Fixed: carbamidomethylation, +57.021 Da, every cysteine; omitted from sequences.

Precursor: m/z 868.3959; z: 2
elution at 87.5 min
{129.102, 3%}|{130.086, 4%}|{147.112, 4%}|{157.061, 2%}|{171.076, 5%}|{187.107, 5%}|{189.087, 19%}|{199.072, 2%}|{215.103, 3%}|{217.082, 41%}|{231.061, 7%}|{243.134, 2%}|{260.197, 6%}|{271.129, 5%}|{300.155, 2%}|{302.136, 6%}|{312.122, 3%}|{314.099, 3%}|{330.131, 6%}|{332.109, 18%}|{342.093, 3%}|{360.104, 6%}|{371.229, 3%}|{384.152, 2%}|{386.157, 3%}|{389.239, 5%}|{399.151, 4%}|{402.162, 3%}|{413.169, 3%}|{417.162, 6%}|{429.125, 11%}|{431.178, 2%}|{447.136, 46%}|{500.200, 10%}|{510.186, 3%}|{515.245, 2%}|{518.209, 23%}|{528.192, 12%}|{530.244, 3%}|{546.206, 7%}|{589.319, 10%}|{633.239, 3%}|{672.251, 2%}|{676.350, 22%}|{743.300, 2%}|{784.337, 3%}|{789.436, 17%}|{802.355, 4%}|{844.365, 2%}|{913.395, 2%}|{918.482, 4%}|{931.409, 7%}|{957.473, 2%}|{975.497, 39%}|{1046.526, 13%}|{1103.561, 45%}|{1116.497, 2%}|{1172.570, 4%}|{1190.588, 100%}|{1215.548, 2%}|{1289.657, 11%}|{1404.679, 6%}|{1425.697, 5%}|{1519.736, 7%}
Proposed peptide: SEDDVSGAGELSAEELK
Chance of being right: 99%
Chemical formula: C70H114N18O33; Theoretical neutral mass: 1734.7796 Da; Error: -1.3 ppm; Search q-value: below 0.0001; Taxon: Rattus norvegicus; Residues whose order the peaks leave open: S1-E2, A13-E14
Peak annotations: y1 at 147.11 | y2 at 260.20 | y3 at 389.24 | y5 at 589.32 | y6 at 676.35 | y7 at 789.44 | y8 at 918.48 | y9 at 975.50 | y10 at 1046.53 | y11 at 1103.56 | y12 at 1190.59 | y13 at 1289.66 | y14 at 1404.68 | b2 at 217.08 | b3 at 332.11 | b4 at 447.14 | b5 at 546.21 | b6 at 633.24 | y1-H2O at 129.10 | y1-NH3 at 130.09 | y3-H2O at 371.23 | y12-H2O at 1172.57 | b2-H2O at 199.07 | b3-H2O at 314.10 | b4-H2O at 429.13 | b5-H2O at 528.19 | b7-H2O at 672.25 | a2 at 189.09 | a5 at 518.21 | internal VS at 187.11 | internal DV at 215.10 | internal DD at 231.06 | internal EL at 243.13 | internal GEL at 300.16 | internal DVS at 302.14 | internal DDV at 330.13 | internal EDD-H2O at 342.09 | internal EDD at 360.10 | internal DDVS at 417.16

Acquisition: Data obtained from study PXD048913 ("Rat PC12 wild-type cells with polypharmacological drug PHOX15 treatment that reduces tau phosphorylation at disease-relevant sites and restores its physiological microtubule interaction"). The origin of the sample is Rattus norvegicus. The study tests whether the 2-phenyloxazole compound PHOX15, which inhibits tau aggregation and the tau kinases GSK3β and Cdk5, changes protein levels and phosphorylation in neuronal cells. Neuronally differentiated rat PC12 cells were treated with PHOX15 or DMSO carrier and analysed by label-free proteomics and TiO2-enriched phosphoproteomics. The protease used was trypsin. Data were collected on Q Exactive.